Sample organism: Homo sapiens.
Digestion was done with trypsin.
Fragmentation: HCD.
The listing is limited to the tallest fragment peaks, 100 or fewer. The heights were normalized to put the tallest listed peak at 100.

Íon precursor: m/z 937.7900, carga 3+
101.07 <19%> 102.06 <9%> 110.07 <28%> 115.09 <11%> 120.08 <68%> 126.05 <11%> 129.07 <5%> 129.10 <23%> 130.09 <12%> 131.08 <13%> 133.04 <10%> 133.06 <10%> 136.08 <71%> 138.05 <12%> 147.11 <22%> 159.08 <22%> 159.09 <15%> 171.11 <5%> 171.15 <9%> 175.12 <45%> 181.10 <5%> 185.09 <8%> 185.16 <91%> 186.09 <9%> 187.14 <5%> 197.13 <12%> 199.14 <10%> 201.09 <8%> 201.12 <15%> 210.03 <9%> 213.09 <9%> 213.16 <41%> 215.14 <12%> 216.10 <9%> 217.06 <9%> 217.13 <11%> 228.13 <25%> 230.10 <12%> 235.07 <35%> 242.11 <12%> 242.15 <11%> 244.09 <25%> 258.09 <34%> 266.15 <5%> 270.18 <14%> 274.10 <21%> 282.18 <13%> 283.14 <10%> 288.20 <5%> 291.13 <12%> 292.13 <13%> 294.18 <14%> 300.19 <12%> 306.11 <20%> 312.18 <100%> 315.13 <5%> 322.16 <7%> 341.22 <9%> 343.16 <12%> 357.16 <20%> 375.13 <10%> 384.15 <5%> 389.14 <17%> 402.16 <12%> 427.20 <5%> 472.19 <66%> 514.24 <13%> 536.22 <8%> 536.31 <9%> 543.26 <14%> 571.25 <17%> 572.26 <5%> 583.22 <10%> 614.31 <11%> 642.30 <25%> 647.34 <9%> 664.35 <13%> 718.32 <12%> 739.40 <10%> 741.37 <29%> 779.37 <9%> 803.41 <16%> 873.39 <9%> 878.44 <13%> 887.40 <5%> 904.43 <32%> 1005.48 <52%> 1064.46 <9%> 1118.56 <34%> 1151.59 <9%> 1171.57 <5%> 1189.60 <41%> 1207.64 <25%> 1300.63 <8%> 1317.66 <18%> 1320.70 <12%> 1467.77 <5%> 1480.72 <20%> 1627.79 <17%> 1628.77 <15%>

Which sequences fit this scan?
- VISADQPC[+57.0215]VDVFYQALTYVQSN[+0.9840]HR (0.99)

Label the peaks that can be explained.
imm Q 101.07; imm H 110.07; imm F 120.08; internal-SA-CO 131.08; imm C(cam) 133.04; imm Y 136.08; internal-SA 159.08; y1 175.12; a2 185.16; internal-LT-CO 187.14; internal-LT-H2O 197.13; internal-IS 201.12; b2 213.16; internal-LT 215.14; internal-QS 216.10; internal-VQ 228.13; internal-PC[+57.0215]-CO 230.10; internal-DQ 244.09; internal-PC[+57.0215] 258.09; internal-SAD 274.10; b3-H2O 282.18; internal-YQ 292.13; b3 300.19; y2 312.18; internal-ADQ 315.13; internal-PC[+57.0215]V 357.16; internal-C[+57.0215]VD 375.13; internal-SADQ 402.16; y3 427.20; internal-PC[+57.0215]VD 472.19; y4 514.24; b6 614.31; y5 642.30; internal-PC[+57.0215]VDVF 718.32; y6 741.37; y7-NH3 887.40; y7 904.43; y8 1005.48; y9 1118.56; y10 1189.60; y11-NH3 1300.63; y11 1317.66; y12 1480.72; y13 1627.79

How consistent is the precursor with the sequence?
Compared with the calculated m/z (937.7851), the error amounts to +5.3 ppm.

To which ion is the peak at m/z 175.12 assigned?
The ion observed at m/z 175.12 is y1. It represents the last residue (R), charge 1+.

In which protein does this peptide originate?
Adenylate kinase 8 (AK8, Q96MA6), residues 239 to 262.

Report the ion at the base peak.
mz=312.18; ion=y2; description=the last 2 residues (HR), charge 1+